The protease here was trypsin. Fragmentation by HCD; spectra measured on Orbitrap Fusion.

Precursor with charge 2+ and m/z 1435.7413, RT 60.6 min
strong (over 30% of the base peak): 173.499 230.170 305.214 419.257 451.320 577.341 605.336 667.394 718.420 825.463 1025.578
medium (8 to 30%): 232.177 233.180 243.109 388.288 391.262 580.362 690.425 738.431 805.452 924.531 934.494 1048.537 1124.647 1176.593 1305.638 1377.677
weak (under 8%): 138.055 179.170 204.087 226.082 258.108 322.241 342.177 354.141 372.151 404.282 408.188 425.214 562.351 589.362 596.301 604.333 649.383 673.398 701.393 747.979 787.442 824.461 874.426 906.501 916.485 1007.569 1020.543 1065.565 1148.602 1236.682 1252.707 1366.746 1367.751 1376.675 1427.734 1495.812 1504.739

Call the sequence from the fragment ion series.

Converting the precursor at m/z 1435.7413 (2+) to neutral mass gives 2869.468 Da.

y ladder from the C-terminus, baseline water + proton = 19.018:
y1 451.320: +432.302 = K(+304.21)
y2 580.362: +129.042 = E
y3 667.394: +87.032 = S
y4 738.431: +71.037 = A
y5 825.463: +87.032 = S
y6 924.531: +99.068 = V
y7 1025.578: +101.047 = T
y8 1124.647: +99.069 = V
y9 1252.707: +128.060 = Q
y10 1366.746: +114.039 = N
Delta (MH+ - last y): 1503.73 = a gap that this step does not resolve

Start at 1.007 (a proton) and follow the b series from the N-terminus:
b1 419.257: +418.250 = N with the terminal +304.21
b2 605.336: +186.079 = W
b3 718.420: +113.084 = L/I
b4 805.452: +87.032 = S
b5 934.494: +129.042 = E
b6 1048.537: +114.043 = N
b7 1176.593: +128.056 = Q
b8 1305.638: +129.045 = E
b9 1376.675: +71.037 = A
b10 1504.739: +128.064 = Q

Match: [TMTpro]-NWISENQEAQNQVTVSASEK[TMTpro], calculated mass 2869.470 Da. The mass differences alone cannot distinguish L from I.

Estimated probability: 0.99
Annotation: {"243.109": "internal-NQ", "258.108": "internal-QE", "305.214": "tag ion", "342.177": "internal-NQV", "354.141": "internal-ENQ-H2O", "372.151": "internal-ENQ", "391.262": "a1+", "419.257": "b1+", "451.320": "y1+", "562.351": "y2-H2O+", "577.341": "a2+", "580.362": "y2+", "605.336": "b2+", "649.383": "y3-H2O+", "667.394": "y3+", "690.425": "a3+", "701.393": "b3-NH3+", "718.420": "b3+", "738.431": "y4+", "787.442": "b4-H2O+", "805.452": "b4+", "825.463": "y5+", "906.501": "a5+", "916.485": "b5-H2O+", "924.531": "y6+", "934.494": "b5+", "1007.569": "y7-H2O+", "1020.543": "a6+", "1025.578": "y7+", "1048.537": "b6+", "1124.647": "y8+", "1148.602": "a7+", "1176.593": "b7+", "1252.707": "y9+", "1305.638": "b8+", "1366.746": "y10+", "1367.751": "y10+ iso1", "1376.675": "b9+", "1377.677": "b9+ iso1", "1504.739": "b10+"}